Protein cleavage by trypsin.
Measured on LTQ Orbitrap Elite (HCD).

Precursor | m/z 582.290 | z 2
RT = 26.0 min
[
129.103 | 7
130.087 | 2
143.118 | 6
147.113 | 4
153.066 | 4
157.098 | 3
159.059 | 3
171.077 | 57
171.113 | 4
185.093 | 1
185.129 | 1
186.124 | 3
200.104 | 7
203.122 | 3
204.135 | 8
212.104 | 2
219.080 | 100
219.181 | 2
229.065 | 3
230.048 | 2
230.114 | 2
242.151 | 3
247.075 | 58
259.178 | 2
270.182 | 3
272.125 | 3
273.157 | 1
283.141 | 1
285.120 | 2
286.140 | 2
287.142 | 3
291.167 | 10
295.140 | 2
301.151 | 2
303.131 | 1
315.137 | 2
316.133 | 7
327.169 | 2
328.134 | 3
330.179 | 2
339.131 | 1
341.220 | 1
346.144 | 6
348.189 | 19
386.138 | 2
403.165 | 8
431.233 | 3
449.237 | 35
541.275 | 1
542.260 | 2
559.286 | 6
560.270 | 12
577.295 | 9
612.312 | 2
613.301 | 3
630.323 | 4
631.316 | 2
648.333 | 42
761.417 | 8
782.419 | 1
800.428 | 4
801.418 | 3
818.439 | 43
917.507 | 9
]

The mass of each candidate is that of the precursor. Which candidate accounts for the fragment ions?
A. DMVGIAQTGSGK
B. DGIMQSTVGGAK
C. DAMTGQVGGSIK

Best fit: A
The b and y ions that match come to 13 for A, 2 for B and 1 for C.

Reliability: 0.99
Explained peaks:
- y1-H2O, 129.103
- y1-NH3, 130.087
- int GI-CO, 143.118
- y1, 147.113
- int VG, 157.098
- int GI, 171.113
- int IA, 185.129
- y2-H2O, 186.124
- int AQ, 200.104
- y2, 204.135
- int QT-H2O, 212.104
- a2, 219.080
- b2-H2O, 229.065
- int QT, 230.114
- int GIA, 242.151
- b2, 247.075
- int VGI, 270.182
- y3-H2O, 273.157
- int AQT-H2O, 283.141
- y3, 291.167
- int AQT, 301.151
- int TGSG, 303.131
- b3-H2O, 328.134
- y4-H2O, 330.179
- int VGIA, 341.220
- b3, 346.144
- y4, 348.189
- b4, 403.165
- y5, 449.237
- y6-H2O, 559.286
- y6-NH3, 560.270
- y6, 577.295
- y7-H2O, 630.323
- y7, 648.333
- y8, 761.417
- y9-H2O, 800.428
- y9-NH3, 801.418
- y9, 818.439
- y10, 917.507